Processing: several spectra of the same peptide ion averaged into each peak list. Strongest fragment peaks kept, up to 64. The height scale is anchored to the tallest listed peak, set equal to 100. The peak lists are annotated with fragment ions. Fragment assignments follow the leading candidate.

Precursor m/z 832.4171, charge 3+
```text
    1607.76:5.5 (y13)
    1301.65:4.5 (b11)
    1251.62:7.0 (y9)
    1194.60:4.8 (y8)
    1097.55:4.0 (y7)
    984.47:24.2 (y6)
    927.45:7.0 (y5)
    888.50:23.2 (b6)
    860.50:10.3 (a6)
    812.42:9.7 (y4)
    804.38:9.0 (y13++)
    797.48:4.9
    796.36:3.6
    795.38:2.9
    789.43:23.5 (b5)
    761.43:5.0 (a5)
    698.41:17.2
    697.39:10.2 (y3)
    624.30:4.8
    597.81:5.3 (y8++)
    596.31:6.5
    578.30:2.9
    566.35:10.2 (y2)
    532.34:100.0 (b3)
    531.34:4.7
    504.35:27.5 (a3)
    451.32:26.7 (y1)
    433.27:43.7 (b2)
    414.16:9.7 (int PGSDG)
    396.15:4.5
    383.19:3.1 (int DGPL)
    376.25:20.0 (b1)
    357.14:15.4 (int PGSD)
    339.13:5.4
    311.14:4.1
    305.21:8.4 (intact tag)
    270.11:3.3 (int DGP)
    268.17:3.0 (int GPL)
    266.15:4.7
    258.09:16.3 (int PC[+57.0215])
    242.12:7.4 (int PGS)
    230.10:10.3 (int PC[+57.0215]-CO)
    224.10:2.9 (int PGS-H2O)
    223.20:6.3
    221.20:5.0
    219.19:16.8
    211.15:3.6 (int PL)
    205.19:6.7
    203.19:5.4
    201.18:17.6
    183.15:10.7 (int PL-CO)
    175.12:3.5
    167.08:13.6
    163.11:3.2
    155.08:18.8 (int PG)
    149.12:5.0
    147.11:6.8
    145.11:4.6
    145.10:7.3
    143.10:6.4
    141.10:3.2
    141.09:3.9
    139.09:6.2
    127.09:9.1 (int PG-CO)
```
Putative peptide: [+304.2054]-AGVPC[+57.0215]VPGSDGPLGDDMDK[+304.2054] (99%)
Chemical formula: C91[13C]14H171N27[15N]2O36S2; Matched intensity: 73%; Bonds covered: 14 of 18; Source protein: Biotin carboxylase (accC, P24182); Taxon: Escherichia coli; Order not fixed by the main ion series: P4-C5, P7-D10

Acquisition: The biological source of the sample is Escherichia coli. MS2 fragmentation method: HCD.